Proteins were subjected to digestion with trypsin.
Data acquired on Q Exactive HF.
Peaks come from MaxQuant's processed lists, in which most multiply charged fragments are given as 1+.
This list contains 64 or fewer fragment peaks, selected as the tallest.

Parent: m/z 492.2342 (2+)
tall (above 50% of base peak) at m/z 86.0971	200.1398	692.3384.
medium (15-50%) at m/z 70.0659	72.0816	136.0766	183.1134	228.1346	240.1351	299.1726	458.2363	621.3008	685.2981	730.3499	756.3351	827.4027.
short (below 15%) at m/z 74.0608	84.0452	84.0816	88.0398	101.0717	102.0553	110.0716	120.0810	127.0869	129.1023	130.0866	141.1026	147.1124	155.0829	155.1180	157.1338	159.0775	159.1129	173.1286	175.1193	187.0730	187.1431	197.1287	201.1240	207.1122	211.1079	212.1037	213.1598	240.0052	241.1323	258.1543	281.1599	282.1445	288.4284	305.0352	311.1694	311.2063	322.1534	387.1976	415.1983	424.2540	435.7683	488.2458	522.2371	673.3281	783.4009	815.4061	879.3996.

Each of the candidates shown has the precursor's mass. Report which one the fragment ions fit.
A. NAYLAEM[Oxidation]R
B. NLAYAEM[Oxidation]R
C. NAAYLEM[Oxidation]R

It's B: NLAYAEM[Oxidation]R. Tally of matched b and y ions: 3 for A, 7 for B and 2 for C.

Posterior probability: 0.99
Fragment matches:
  200.1398 a2
  692.3384 y6-CH4SO
  86.0971 Imm-L/I
  621.3008 y5-CH4SO
  228.1346 b2
  756.3351 y6
  685.2981 y5
  136.0766 Imm-Y
  299.1726 b3
  458.2363 y4-CH4SO
  522.2371 y4
  258.1543 y2-CH4SO
  175.1193 y1
  84.0452 Imm-E-H2O
  387.1976 y3-CH4SO
  211.1079 b2-NH3
  322.1534 y2
  102.0553 Imm-E
  282.1445 b3-NH3
  281.1599 b3-H2O